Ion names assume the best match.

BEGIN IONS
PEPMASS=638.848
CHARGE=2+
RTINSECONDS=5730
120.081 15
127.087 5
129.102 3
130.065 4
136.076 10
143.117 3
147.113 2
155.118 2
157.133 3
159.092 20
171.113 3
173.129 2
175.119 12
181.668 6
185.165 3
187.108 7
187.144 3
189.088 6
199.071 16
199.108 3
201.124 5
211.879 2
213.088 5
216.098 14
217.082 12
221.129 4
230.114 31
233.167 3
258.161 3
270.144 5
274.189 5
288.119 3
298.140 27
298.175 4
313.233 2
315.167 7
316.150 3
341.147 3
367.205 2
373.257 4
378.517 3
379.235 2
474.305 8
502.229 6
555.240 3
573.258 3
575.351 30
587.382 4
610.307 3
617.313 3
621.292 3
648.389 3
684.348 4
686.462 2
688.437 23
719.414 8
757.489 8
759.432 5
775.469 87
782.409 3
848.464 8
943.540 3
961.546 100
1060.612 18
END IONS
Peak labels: 175.119 (y1 +R); 274.189 (y2 +V); 373.257 (y3 +V); 474.305 (y4 +T); 575.351 (y5 +T); 688.437 (y6 +I); 775.469 (y7 +S); 961.546 (y8 +W); 1060.612 (y9 +V); 217.082 (b2 +DT); 316.150 (b3 +V); 502.229 (b4 +W); 379.235 (y7-H2O^2); 943.540 (y8-H2O); 199.071 (b2-H2O); 298.140 (b3-H2O); 189.088 (a2); 173.129 (TV-CO internal); 201.124 (TV internal); 159.092 (imm(W))
Peptide: DTVWSITTVVR
Estimated confidence: 0.99
Formula: C57H93N15O18 | Monoisotopic mass: 1275.6823 Da | Share of listed intensity explained: 64% | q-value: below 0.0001 | Taxon: Mycobacterium tuberculosis | Order taken from the database: D1-T2

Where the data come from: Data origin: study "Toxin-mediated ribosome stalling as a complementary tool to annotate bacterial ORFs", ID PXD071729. Sample from Mycobacterium tuberculosis H37Rv. The enzyme used for digestion was trypsin. Acquisition instrument: Orbitrap Eclipse.